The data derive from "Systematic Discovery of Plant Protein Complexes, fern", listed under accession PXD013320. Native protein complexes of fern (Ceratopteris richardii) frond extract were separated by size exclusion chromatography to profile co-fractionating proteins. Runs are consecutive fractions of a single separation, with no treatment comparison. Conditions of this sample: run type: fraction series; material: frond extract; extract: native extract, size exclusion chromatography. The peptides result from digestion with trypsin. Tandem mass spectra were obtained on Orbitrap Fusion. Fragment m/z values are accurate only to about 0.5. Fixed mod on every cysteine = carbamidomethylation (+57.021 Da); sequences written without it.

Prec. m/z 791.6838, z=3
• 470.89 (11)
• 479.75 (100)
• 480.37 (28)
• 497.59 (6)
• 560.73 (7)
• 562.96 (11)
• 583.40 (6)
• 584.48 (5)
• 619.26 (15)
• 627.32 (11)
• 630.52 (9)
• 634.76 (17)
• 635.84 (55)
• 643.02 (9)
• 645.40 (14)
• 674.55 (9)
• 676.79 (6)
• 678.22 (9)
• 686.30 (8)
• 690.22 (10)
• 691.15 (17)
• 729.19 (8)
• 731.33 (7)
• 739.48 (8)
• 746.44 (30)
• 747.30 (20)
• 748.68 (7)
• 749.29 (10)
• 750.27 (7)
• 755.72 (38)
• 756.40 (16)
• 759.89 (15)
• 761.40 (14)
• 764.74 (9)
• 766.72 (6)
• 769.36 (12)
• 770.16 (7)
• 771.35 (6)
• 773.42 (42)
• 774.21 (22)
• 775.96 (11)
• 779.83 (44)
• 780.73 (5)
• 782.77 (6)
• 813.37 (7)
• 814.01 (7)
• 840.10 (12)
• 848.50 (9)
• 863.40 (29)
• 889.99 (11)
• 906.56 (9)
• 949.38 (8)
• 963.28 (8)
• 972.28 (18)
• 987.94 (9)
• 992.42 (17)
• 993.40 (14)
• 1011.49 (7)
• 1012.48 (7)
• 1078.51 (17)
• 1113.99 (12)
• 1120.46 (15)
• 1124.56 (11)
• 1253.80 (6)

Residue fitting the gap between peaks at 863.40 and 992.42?
Gap of 129.02 observed, consistent with residue mass 129.04 for glutamate (E).

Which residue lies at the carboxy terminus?
K (lysine).

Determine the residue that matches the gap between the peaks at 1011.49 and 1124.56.
Subtraction gives 113.07, which matches the residue mass of leucine or isoleucine (L/I) (113.08).

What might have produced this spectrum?
QTEHDESLALEQENADDTEAK (confidence 0.99)

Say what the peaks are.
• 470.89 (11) b8++
• 479.75 (100) n/a
• 480.37 (28) n/a
• 497.59 (6) n/a
• 560.73 (7) y10++
• 562.96 (11) b10++
• 583.40 (6) n/a
• 584.48 (5) n/a
• 619.26 (15) n/a
• 627.32 (11) b11++
• 630.52 (9) n/a
• 634.76 (17) n/a
• 635.84 (55) n/a
• 643.02 (9) n/a
• 645.40 (14) n/a
• 674.55 (9) n/a
• 676.79 (6) n/a
• 678.22 (9) y6
• 686.30 (8) n/a
• 690.22 (10) n/a
• 691.15 (17) n/a
• 729.19 (8) n/a
• 731.33 (7) y7-H2O
• 739.48 (8) n/a
• 746.44 (30) n/a
• 747.30 (20) n/a
• 748.68 (7) n/a
• 749.29 (10) y7
• 750.27 (7) n/a
• 755.72 (38) b13++
• 756.40 (16) n/a
• 759.89 (15) n/a
• 761.40 (14) n/a
• 764.74 (9) n/a
• 766.72 (6) n/a
• 769.36 (12) n/a
• 770.16 (7) n/a
• 771.35 (6) n/a
• 773.42 (42) y14++
• 774.21 (22) n/a
• 775.96 (11) n/a
• 779.83 (44) n/a
• 780.73 (5) n/a
• 782.77 (6) n/a
• 813.37 (7) n/a
• 814.01 (7) n/a
• 840.10 (12) n/a
• 848.50 (9) b15++
• 863.40 (29) y8
• 889.99 (11) n/a
• 906.56 (9) n/a
• 949.38 (8) n/a
• 963.28 (8) b17++
• 972.28 (18) n/a
• 987.94 (9) n/a
• 992.42 (17) y9
• 993.40 (14) n/a
• 1011.49 (7) b9
• 1012.48 (7) n/a
• 1078.51 (17) b19++
• 1113.99 (12) b20++ or y20-H2O++
• 1120.46 (15) y10
• 1124.56 (11) b10
• 1253.80 (6) b11

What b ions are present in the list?
b8, b9, b10, b11, b13, b15, b17 and b19.

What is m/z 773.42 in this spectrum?
Identity of m/z 773.42: y14++ - the last 14 residues (LALEQENADDTEAK), charge 2+.

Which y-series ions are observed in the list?
y6, y7, y8, y9, y10 and y14.